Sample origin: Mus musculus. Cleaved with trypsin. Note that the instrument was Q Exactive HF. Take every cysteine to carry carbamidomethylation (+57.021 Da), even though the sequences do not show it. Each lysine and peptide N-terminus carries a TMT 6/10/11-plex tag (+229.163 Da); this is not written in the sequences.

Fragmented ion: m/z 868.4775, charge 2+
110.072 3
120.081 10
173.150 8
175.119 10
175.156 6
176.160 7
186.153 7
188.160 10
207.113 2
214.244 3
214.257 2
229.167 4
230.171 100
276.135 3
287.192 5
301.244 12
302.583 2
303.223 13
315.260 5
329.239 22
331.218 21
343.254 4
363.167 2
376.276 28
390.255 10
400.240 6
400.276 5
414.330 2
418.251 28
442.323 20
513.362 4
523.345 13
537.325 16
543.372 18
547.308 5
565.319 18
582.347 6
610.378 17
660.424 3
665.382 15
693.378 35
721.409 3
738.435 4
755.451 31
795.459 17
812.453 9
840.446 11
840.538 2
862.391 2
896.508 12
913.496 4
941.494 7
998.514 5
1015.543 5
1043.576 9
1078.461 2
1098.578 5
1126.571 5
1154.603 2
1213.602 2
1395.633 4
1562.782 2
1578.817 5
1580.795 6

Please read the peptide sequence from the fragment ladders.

The precursor at m/z 868.4775, charge 2+, has a neutral mass of 1734.940 Da.

For the y series, read from the C-terminus and start from water plus a proton (19.018):
y1 376.276: +357.258 = K(+229.16)
y2 523.345: +147.069 = F
y3 610.378: +87.033 = S
y4 738.435: +128.057 = Q
y5 795.459: +57.024 = G
y6 896.508: +101.049 = T
y7 1043.576: +147.068 = F
Intact peptide (MH+) less the final y ion: 692.37 = residues not identified by this step

Start at 1.007 (a proton) and follow the b series from the N-terminus:
b1 331.218: +330.211 = T with the terminal +229.16
b2 418.251: +87.033 = S
b3 565.319: +147.068 = F
b4 693.378: +128.059 = Q
b5 840.446: +147.068 = F
b6 941.494: +101.048 = T
b7 998.514: +57.020 = G
b8 1126.571: +128.057 = Q
b9 1213.602: +87.031 = S
Interval from the last b ion to the full peptide (MH+ less H2O): 504.34 = a gap that could be F + K(+229.16)

We match the spectrum to TSFQFTGQSFK, calculated mass 1734.935 Da.

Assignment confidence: confident
Explained peaks: 376.28 -> y1, 523.35 -> y2, 610.38 -> y3, 738.44 -> y4, 795.46 -> y5, 896.51 -> y6, 1043.58 -> y7, 331.22 -> b1, 418.25 -> b2, 565.32 -> b3, 693.38 -> b4, 840.45 -> b5, 941.49 -> b6, 998.51 -> b7, 1126.57 -> b8, 1213.60 -> b9, 721.41 -> y4-NH3, 1154.60 -> y8-NH3, 400.24 -> b2-H2O, 547.31 -> b3-H2O, 303.22 -> a1, 390.26 -> a2, 537.33 -> a3, 665.38 -> a4, 812.45 -> a5, 913.50 -> a6, 1098.58 -> a8, 276.14 -> int(FQ), 363.17 -> int(SFQ), 120.08 -> immonium F, 230.17 -> whole tag
Probably co-isolated: IGIFSENEEVTDR [z=2] - 175.12 -> y1, 400.28 -> b2, 513.36 -> b3, 862.39 -> y7, 1078.46 -> y9, 1395.63 -> y12